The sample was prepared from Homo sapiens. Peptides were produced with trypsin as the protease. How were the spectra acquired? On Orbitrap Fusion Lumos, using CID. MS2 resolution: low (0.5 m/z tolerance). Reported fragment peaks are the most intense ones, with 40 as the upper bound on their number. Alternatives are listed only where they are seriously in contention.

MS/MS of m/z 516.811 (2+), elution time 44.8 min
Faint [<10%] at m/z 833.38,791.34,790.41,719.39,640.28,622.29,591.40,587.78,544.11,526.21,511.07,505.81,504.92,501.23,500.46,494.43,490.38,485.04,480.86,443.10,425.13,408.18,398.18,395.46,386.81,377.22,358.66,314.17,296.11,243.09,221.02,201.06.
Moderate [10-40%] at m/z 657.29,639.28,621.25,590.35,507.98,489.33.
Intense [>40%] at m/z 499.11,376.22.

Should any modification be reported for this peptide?
Yes. On the peptide: a TMT 6/10/11-plex tag on K7.

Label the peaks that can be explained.
376.22 [y1+ +K[TMT6plex]] | 489.33 [y2+ +I] | 590.35 [y3+ +T] | 719.39 [y4+ +E] | 790.41 [y5+ +A] | 243.09 [b2+ +EL] | 314.17 [b3+ +A] | 443.10 [b4+ +E] | 544.11 [b5+ +T] | 657.29 [b6+ +I] | 296.11 [b3-H2O+] | 425.13 [b4-H2O+] | 526.21 [b5-H2O+] | 639.28 [b6-H2O+] | 507.98 [prec-H2O++] | 377.22 [y1+ isotope] | 490.38 [y2+ isotope] | 591.40 [y3+ isotope] | 640.28 [b6-H2O+ isotope] | 791.34 [y5+ isotope]

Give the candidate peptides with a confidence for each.
ELAETIK[TMT6plex] 98%

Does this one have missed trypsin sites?
Missed sites: 0.